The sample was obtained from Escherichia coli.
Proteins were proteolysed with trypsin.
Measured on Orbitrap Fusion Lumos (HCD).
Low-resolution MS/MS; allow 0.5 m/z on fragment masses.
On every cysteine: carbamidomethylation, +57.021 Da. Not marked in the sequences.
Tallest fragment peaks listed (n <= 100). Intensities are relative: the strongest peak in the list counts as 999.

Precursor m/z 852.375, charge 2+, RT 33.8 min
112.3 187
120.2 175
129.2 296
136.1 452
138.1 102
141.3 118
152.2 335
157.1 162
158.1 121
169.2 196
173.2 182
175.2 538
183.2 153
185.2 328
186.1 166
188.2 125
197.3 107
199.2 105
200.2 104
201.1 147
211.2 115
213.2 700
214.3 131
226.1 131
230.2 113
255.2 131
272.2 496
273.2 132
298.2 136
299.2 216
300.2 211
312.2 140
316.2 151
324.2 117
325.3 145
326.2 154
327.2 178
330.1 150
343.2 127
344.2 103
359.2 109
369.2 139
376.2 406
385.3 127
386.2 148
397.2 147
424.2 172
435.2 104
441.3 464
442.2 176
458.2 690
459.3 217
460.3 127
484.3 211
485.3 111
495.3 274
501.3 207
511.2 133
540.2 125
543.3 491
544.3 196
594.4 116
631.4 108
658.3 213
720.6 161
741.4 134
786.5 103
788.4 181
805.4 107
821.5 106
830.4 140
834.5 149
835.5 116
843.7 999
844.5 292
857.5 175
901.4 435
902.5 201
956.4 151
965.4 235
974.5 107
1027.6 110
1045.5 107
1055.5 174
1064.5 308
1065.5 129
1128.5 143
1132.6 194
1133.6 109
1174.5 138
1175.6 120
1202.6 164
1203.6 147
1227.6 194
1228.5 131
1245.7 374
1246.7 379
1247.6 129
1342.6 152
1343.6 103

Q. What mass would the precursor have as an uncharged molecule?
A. Neutral mass: 1702.735 Da; formula: (m/z − 1.00728) × 2.

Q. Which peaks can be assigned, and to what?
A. 175.2 y1 | 272.2 y2 | 385.3 y3 | 543.3 y5 | 658.3 y6 | 805.4 y7 | 965.4 y8 | 1128.5 y9 | 201.1 b2 | 298.2 b3 | 157.1 y1-H2O | 255.2 y2-NH3 | 788.4 y7-NH3 | 173.2 a2 | 843.7 p-H2O^2+ | 136.1 immonium Y | 544.3 y5 iso1

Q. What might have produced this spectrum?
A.
1. ISPDYYCM[Oxidation]DGTIPR - 99%

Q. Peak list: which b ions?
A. b2 and b3.

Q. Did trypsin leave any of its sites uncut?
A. Count: 0.

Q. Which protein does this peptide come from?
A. Glycolate oxidase subunit GlcD (glcD, P0AEP9), residues 347 to 360.

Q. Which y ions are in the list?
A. y1, y2, y3, y5, y6, y7, y8 and y9.